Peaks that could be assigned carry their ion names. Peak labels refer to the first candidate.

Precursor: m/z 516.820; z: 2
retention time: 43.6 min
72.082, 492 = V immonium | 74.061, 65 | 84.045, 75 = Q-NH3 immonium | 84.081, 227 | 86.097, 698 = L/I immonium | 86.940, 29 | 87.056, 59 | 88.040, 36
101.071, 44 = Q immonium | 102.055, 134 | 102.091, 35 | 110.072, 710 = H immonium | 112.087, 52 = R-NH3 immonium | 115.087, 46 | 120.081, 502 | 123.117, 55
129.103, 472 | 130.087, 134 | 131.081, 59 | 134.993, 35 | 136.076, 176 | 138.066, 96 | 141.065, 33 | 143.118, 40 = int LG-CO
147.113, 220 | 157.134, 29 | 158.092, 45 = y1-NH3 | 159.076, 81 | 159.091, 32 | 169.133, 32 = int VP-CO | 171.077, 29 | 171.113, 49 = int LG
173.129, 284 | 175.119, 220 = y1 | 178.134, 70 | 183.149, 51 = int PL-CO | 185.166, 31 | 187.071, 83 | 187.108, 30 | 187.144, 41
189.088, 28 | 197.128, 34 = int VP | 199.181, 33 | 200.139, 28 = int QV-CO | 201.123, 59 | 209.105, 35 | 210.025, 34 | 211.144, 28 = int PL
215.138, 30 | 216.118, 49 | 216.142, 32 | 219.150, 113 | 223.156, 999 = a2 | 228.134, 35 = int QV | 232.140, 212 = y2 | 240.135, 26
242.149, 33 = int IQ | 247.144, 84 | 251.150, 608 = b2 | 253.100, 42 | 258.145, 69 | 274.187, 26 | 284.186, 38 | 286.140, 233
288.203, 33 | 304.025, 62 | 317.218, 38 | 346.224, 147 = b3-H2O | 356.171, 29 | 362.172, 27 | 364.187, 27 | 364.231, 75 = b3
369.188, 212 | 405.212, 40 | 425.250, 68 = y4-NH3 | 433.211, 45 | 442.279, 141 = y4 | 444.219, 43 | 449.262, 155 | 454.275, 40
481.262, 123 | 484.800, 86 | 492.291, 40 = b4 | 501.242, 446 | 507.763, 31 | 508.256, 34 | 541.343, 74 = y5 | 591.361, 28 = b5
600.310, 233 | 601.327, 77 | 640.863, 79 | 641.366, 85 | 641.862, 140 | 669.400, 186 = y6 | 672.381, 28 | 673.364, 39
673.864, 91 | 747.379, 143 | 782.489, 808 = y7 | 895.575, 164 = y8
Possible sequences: {"HIIQVPLGR": "99%"}
Calculated monoisotopic mass: 1031.6240 Da; Backbone bonds with an ion: 7 of 8
Looks chimeric with: ADVFVGPDGR/2 at m/z 516.76, with 187.071 b2; 286.140 b3; 433.211 b4; 444.219 y4; 501.242 y5; 600.310 y6; 747.379 y7

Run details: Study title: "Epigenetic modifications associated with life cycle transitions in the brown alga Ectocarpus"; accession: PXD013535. The analysed material came from Ectocarpus siliculosus. The study surveys histone post-translational modifications in the brown alga Ectocarpus by mass spectrometry of gel-purified histones. It combines this census with ChIP-seq and RNA-seq of sporophyte and gametophyte generations to relate histone marks to generation-biased gene expression. The deposited runs are identification runs. Experimental condition: strain: Ec32; material: histones from isolated nuclei; extract: acid-extracted histones, SDS-PAGE gel band, protease digest. The protease here was trypsin. Instrument = Q Exactive HF-X; fragmentation = HCD.